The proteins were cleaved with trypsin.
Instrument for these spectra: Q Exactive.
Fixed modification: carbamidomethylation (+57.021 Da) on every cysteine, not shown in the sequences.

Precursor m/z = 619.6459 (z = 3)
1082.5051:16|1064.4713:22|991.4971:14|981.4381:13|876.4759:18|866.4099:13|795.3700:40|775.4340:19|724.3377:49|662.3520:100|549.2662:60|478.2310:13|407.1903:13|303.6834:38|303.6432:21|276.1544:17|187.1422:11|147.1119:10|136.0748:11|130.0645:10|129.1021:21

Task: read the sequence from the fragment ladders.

The precursor, m/z 619.6459 with charge state 3+, has neutral mass 1855.916 Da.

The y ladder begins at 19.018 (water plus a proton) and is read from the C-terminus:
y1 147.1119: +128.0941 = K
y2 276.1544: +129.0425 = E
y3 407.1903: +131.0359 = M
y4 478.2310: +71.0407 = A
y5 549.2662: +71.0352 = A
y6 662.3520: +113.0858 = L/I
y7 775.4340: +113.0820 = L/I
y8 876.4759: +101.0419 = T
y9 991.4971: +115.0212 = D
Delta (MH+ - last y): 865.43 = residues not identified by this step

b ladder as read from the N-terminus, with a proton (1.007) as the base:
b ion 724.3377: +723.3304 = residues not identified by this step
b ion 795.3700: +71.0323 = A
b ion 866.4099: +71.0399 = A
b ion 981.4381: +115.0282 = D

What the steps support is {723.3304}AADTLLAAMEK; they leave the rest open. Read L as L or I.

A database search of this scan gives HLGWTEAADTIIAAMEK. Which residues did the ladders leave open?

HLGWTE accounts for the 723.3304 gap (calc. 723.334).
Total: 1855.914 Da calculated, 1855.916 Da from the precursor.

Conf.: 0.99
Fragment matches:
129.1021: y1-18
147.1119: y1
276.1544: y2
407.1903: y3
478.2310: y4
549.2662: y5
662.3520: y6
724.3377: b6
775.4340: y7
795.3700: b7
866.4099: b8
876.4759: y8
981.4381: b9
991.4971: y9
1064.4713: b10-18